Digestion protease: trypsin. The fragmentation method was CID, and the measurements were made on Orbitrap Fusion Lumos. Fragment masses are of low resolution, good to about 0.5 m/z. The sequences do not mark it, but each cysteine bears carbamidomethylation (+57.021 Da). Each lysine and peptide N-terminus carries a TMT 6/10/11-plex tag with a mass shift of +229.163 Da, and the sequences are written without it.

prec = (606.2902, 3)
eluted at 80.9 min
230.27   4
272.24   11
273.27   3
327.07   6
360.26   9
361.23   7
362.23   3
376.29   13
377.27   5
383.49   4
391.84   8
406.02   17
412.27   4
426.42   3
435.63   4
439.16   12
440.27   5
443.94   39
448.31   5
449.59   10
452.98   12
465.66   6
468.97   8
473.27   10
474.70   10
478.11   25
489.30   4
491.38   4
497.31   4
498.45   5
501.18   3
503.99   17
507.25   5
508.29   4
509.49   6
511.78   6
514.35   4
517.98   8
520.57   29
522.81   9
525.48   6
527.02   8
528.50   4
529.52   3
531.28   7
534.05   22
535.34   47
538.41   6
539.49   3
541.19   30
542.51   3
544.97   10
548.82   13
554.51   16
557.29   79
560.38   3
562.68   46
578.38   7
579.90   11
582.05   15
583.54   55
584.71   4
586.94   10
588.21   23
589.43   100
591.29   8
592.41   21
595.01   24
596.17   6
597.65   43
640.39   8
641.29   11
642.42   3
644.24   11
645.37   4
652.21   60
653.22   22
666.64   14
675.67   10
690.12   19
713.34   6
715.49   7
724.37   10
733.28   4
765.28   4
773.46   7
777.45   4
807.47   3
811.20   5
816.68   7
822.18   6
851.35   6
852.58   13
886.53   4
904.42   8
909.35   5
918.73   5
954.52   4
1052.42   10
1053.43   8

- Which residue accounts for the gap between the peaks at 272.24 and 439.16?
  The spacing comes out at 166.92. That corresponds to serine (S) with phosphorylation, residue mass 167.00.

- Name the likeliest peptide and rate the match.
  MGLLS[+79.9663]PSGIGGVS[+79.9663]PR
How sure: near certain, 99%

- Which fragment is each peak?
  652.21 = y6 | 583.54 = b9(2+) | 562.68 = b10-98(2+) | 478.11 = b8-98(2+) | 595.01 = y12-98(2+) or y5 | 653.22 = y6 iso1 | 690.12 = b12(2+) | 503.99 = y10(2+) | 439.16 = y3 | 272.24 = y2 | 644.24 = b4 or y12(2+) | 449.59 = b7-98(2+) | 724.37 = b13-98(2+) or y8-98 | 1052.42 = b8 | 640.39 = b11(2+) | 517.98 = b8-18(2+) | 1053.43 = b8 iso1 | 527.02 = b8(2+) | 531.28 = b3 | 713.34 = b5-98 | 909.35 = y9 | 954.52 = b8-98 | 497.31 = y5-98 | 765.28 = y7

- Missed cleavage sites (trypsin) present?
  No site was missed.

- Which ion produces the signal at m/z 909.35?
  Identity of m/z 909.35: y9 - the last 9 residues (SGIGGVSPR), charge 1+.